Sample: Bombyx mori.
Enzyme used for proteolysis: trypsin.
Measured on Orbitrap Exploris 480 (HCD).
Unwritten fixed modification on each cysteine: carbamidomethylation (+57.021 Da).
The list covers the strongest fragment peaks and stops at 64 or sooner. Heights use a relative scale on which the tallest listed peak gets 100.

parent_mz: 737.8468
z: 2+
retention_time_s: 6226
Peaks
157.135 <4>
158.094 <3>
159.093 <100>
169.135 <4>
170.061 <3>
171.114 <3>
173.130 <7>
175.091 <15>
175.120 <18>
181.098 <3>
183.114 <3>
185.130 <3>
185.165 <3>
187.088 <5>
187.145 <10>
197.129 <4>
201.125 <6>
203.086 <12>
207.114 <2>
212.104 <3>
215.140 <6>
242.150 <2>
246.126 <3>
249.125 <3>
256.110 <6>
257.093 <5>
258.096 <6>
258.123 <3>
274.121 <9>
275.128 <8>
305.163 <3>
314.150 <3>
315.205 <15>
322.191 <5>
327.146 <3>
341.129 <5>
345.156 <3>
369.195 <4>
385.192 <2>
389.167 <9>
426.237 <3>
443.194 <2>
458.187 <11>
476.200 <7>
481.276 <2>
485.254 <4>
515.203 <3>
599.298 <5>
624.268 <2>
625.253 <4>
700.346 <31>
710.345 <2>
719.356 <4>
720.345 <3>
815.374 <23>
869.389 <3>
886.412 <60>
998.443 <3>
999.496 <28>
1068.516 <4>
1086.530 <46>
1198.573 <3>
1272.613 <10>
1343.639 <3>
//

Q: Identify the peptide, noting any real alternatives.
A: MAWSIADTNYFR (almost certain, 99%)

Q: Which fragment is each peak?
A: 157.135 int IA-28, 158.094 y1-17, 159.093 immonium W, 173.130 int SI-28, 175.091 a2, 175.120 y1, 183.114 int SI-18, 185.130 int IA, 201.125 int SI, 203.086 b2, 246.126 int WS-28, 256.110 int WS-18, 258.123 int AW, 274.121 int WS, 305.163 y2-17, 322.191 y2, 327.146 int AWS-18, 345.156 int AWS, 389.167 b3, 458.187 b4-18, 476.200 b4, 485.254 y3, 599.298 y4, 700.346 y5, 815.374 y6, 869.389 y7-17, 886.412 y7, 999.496 y8, 1068.516 y9-18, 1086.530 y9, 1272.613 y10, 1343.639 y11

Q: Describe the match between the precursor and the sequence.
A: With a calculated m/z of 737.8428, the error comes to +5.4 ppm.

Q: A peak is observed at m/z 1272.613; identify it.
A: The ion y10 gives the peak at m/z 1272.613; it corresponds to the last 10 residues (WSIADTNYFR), charge 1+.

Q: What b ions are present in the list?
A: b2, b3 and b4.